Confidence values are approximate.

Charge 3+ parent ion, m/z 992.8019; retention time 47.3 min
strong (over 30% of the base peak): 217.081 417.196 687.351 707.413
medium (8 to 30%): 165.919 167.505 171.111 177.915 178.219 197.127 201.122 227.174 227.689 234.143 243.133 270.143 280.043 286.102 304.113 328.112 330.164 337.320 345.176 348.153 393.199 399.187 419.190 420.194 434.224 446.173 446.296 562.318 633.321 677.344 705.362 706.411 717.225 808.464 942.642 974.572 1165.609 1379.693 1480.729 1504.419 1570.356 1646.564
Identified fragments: 201.122 b2 | 234.143 y2 | 270.143 b3-18 | 286.102 int. SSE-18 | 304.113 int. SSE | 330.164 y6-18(2+) | 345.176 y3-18 | 399.187 b4-18 | 417.196 b4 | 434.224 y4 | 562.318 y5 | 677.344 y6 | 1165.609 y10 | 1379.693 y12 | 1480.729 y13
Assignment: ISSEIIEESYDETTDVFDLLDKAESK
Chance of being right: 90%
Modifications: none; Molecular formula: C129H202N28O52; Monoisotopic mass: 2975.4023 Da; Error: -6.2 ppm; Bond coverage: 9 of 25; Protein: Replicative DNA helicase (Fjoh_0041, A5FNY6); Residues: 137-162; Order not fixed by the main ion series: I1-S2, S3-E4, I5-T13, D15-V16, F17-L20, A23-E24, S25-K26

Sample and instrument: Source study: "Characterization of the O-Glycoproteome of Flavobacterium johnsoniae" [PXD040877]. The sample material stems from Flavobacterium johnsoniae UW101. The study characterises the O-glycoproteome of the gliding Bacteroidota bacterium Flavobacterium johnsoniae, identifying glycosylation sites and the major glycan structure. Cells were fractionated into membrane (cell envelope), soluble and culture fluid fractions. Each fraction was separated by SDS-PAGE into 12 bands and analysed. Experimental condition: strain: UW101; material: soluble fraction; extract: SDS-PAGE gel bands, trypsin digest. The digest was prepared with trypsin. Note that the instrument was Orbitrap Fusion Lumos.